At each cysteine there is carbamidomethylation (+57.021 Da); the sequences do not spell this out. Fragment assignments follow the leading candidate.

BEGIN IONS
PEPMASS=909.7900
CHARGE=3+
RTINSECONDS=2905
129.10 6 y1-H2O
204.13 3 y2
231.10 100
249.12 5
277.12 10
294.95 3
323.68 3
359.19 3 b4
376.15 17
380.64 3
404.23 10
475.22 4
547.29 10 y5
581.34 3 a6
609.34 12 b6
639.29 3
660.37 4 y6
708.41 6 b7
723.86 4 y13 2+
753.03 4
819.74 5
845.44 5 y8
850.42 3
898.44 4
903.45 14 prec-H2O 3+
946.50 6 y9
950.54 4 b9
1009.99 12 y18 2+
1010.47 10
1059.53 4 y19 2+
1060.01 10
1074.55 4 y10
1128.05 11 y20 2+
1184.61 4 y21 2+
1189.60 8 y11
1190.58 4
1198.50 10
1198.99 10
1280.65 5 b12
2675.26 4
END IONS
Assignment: ASLSLHVLETNDEKDQTANLTNQGK picked at isotope +1 (prob. 90%)
Taxon: Homo sapiens
Precursor neutral mass: 2726.348 Da (M+1 peak)
Residues whose order the peaks leave open: A1-S4, L8-E9, T10-D12, E13-K14, A18-N19, T21-Q23, G24-K25

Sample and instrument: Species sampled: Homo sapiens. Digestion: trypsin. Ion dissociation was performed by HCD.